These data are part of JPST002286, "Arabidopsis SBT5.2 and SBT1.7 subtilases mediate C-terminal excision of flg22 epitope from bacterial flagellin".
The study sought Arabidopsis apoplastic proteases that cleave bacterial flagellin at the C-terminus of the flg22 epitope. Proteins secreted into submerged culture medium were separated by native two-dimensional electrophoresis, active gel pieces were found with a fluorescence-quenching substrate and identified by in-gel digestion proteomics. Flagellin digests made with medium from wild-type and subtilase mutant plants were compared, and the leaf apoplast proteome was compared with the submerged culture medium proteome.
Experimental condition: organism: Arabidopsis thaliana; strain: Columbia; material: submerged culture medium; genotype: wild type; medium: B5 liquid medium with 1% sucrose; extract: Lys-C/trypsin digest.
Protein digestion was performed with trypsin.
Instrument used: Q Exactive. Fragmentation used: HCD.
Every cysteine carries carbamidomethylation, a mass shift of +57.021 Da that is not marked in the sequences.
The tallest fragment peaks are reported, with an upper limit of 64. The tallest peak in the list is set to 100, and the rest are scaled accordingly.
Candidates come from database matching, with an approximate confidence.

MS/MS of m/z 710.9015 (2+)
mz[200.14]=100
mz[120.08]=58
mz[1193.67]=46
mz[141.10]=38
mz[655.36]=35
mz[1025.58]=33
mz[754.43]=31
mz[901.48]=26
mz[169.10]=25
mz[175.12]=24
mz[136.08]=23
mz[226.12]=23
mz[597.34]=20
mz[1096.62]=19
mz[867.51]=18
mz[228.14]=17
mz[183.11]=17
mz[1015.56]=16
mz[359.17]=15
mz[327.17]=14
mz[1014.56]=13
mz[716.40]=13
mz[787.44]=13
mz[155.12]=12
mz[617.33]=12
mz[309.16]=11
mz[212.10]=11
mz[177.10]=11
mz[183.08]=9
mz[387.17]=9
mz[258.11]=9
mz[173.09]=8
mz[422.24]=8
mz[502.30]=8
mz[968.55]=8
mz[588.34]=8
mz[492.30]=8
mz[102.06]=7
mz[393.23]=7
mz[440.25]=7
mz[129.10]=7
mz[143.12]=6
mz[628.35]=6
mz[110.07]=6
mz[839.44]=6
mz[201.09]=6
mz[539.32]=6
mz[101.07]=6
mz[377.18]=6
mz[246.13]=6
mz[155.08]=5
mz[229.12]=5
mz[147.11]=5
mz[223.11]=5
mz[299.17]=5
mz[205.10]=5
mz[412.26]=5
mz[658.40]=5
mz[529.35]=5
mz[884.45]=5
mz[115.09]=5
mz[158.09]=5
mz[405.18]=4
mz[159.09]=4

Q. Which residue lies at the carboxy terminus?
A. Arginine, i.e. R.

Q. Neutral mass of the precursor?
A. With 1.00728 as the proton mass, (m/z − 1.00728) × 2 = 1419.788 Da.

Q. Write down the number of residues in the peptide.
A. It contains 13 residues.

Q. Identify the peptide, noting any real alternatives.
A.
1. NIPAGTLVYVAFR: 0.99

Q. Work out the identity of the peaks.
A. immonium F at 120.08, immonium Y at 136.08, internal PA-CO at 141.10, y1-NH3 at 158.09, internal PA at 169.10, y1 at 175.12, a2 at 200.14, internal PAG at 226.12, b2 at 228.14, internal PAGT at 327.17, y3 at 393.23, internal PAGTL at 440.25, y4 at 492.30, internal PAGTLV at 539.32, y11-H2O^2 at 588.34, y11^2 at 597.34, y5 at 655.36, y6 at 754.43, y7 at 867.51, y8 at 968.55, y9 at 1025.58, y10 at 1096.62, y11 at 1193.67

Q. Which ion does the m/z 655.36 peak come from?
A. The ion at m/z 655.36 is y5, corresponding to the last 5 residues (YVAFR), charge 1+.

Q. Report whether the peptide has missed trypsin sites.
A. Zero.